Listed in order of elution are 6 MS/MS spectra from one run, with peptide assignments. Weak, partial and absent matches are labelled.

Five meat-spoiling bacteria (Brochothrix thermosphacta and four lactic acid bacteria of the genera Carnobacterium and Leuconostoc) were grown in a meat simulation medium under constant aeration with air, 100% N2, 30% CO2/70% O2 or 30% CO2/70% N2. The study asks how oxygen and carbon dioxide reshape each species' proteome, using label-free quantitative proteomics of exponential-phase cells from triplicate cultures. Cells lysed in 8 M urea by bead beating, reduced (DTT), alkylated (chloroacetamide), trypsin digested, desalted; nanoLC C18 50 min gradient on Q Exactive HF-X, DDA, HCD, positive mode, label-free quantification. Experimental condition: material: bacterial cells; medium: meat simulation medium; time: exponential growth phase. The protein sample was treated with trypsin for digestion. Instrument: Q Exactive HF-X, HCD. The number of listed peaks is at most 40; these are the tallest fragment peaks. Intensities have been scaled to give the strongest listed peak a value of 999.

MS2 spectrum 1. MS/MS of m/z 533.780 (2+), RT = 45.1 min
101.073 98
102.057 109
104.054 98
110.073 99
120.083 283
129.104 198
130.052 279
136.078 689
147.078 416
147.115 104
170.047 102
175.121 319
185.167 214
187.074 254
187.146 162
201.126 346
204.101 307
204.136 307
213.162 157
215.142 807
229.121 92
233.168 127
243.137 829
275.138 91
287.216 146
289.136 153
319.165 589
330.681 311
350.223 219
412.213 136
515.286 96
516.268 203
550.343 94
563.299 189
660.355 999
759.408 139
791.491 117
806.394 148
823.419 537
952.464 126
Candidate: LEYPTWTR selected as M+1
Posterior probability: 99%
Mods: none
Elemental formula: C50H72N12O14
Cleavages seen: 5 of 7
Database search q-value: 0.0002
Order not fixed by the main ion series: T5-T7
Peak assignments:
102.057  immonium E
136.078  immonium Y
175.121  y(1)
215.142  a(2)
243.137  b(2)
330.681  y(5)++
412.213  y(6)++
563.299  y(4)
660.355  y(5)
806.394  y(6)-NH3
823.419  y(6)
952.464  y(7)

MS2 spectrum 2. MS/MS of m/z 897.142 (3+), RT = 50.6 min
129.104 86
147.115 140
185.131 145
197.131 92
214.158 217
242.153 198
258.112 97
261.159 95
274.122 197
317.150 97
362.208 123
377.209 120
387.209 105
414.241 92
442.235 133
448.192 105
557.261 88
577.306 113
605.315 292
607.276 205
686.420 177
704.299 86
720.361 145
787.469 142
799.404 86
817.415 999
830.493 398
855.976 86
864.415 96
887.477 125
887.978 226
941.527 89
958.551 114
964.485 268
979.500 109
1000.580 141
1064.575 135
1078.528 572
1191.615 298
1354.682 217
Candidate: MSSAAINEADLKDQTINVTPLVTEK selected as M+1
Posterior probability: 90%
Mods: none
Elemental formula: C114H194N30O42S
Cleavages seen: 7 of 24
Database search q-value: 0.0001
Order not fixed by the main ion series: M1-A5, N7-I16, N17-V18, P20-V22, T23-E24
Peak assignments:
129.104  y(1)-H2O
147.115  y(1)
377.209  y(3)
448.192  b(5)
686.420  y(6)
787.469  y(7)
1000.580  y(9)
1064.575  y(19)++

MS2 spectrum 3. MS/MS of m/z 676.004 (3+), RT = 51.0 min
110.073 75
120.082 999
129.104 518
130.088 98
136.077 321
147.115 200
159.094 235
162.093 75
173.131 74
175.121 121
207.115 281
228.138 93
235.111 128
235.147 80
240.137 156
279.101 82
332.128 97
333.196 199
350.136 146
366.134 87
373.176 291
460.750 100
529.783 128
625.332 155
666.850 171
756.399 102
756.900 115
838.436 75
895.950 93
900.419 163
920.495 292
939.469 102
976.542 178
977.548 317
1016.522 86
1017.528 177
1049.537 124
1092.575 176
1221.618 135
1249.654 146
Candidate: FSDYYVSIEPEKLYDR selected as M+2
Posterior probability: 90%
Mods: none
Elemental formula: C94H134N20O30
Cleavages seen: 7 of 15
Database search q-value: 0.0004
Order not fixed by the main ion series: F1-S2, Y5-V6, S7-I8, P10-D15
Peak assignments:
120.082  immonium F
136.077  immonium Y
175.121  y(1)
207.115  a(2)
235.111  b(2)
279.101  DY internal
332.128  b(3)-H2O
350.136  b(3)
366.134  SDY internal
460.750  y(7)++
625.332  y(10)++
756.399  y(12)++
756.900  y(12)++ 13C
920.495  y(7)
1049.537  y(8)
1249.654  y(10)

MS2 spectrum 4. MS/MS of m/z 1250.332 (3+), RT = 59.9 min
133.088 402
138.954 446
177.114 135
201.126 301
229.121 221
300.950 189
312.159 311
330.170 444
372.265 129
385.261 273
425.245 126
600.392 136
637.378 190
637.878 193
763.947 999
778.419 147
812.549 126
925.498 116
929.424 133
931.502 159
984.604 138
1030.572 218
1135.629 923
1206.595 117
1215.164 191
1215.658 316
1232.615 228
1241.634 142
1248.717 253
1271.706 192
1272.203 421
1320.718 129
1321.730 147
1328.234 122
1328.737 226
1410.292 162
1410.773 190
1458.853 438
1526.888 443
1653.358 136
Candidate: DITLDENQYILTN[+0.9840]STGQSNIPGVFAAGDVISKPLR selected as M+1
Posterior probability: 30%
Other candidates: DITLDENQYILTNSTGQSN[+0.9840]IPGVFAAGDVISKPLR selected as M+1 [30%]; DITLDENQYILTNSTGQSNIPGVFAAGDVISKPLR selected as M+2 [15%]; DITLDENQYILTNSTGQ[+0.9840]SNIPGVFAAGDVISKPLR selected as M+1 [5%]
Peak assignments, taking the likeliest candidate:
201.126  a(2)
229.121  b(2)
312.159  b(3)-H2O
330.170  b(3)
385.261  y(3)
425.245  b(4)-H2O
600.392  y(5)
637.378  y(12)++
637.878  y(12)++ 13C
763.947  y(15)++
812.549  y(7)
929.424  b(8)
984.604  y(9)
1215.658  y(24)++
1272.203  y(25)++
1328.737  y(26)++
1526.888  y(15)
1653.358  y(31)++

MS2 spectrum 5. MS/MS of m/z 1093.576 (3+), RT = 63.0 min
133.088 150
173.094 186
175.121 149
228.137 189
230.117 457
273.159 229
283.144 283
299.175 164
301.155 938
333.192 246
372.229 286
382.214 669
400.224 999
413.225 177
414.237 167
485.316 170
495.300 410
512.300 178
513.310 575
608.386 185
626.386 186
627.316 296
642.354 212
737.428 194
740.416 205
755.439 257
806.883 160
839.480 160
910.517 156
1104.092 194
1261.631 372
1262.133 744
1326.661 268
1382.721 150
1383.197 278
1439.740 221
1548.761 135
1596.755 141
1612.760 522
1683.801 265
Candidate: TAGAVILEPIMAVDIVAPEDNLGDVM[+15.9949]GHVSAR selected as M+2
Posterior probability: 90%
Mods: oxidation on M26
Elemental formula: C141H234N38O47S2
Cleavages seen: 10 of 31
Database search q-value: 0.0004
Order not fixed by the main ion series: T1-A2, L7-E8, P9-V16, P18-V29, S30-A31
Peak assignments:
173.094  b(2)
175.121  y(1)
228.137  NL internal
230.117  b(3)
273.159  a(4)
283.144  b(4)-H2O
299.175  AGAV internal
301.155  b(4)
333.192  y(3)
372.229  a(5)
382.214  b(5)-H2O
400.224  b(5)
413.225  PIMA internal
485.316  a(6)
495.300  b(6)-H2O
512.300  PIMAV internal
513.310  b(6)
608.386  b(7)-H2O
627.316  y(12)-H2O++
737.428  b(8)-H2O
755.439  b(8)
806.883  y(15)++
1261.631  y(24)++
1262.133  y(24)++ 13C
1548.761  y(15)-CH4SO
1612.760  y(15)
1683.801  y(16)

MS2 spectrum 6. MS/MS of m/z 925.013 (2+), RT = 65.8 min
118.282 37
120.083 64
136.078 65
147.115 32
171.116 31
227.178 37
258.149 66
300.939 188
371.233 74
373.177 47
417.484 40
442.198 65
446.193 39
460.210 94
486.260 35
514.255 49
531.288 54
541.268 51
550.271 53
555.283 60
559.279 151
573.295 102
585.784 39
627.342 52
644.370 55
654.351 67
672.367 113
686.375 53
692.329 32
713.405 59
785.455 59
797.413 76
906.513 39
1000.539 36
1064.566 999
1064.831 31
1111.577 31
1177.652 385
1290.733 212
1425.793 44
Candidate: VSDSGLILPAVSFGLW[+31.9898]R
Posterior probability: 35%
Peak assignments:
120.083  immonium F
171.116  GL internal
227.178  LI internal
258.149  SGL internal
371.233  SGLI internal
373.177  DSGL internal
446.193  b(5)
531.288  a(6)
541.268  b(6)-H2O
559.279  b(6)
644.370  a(7)
654.351  b(7)-H2O
672.367  b(7)
785.455  b(8)
797.413  y(6)
1064.566  y(9)
1177.652  y(10)
1290.733  y(11)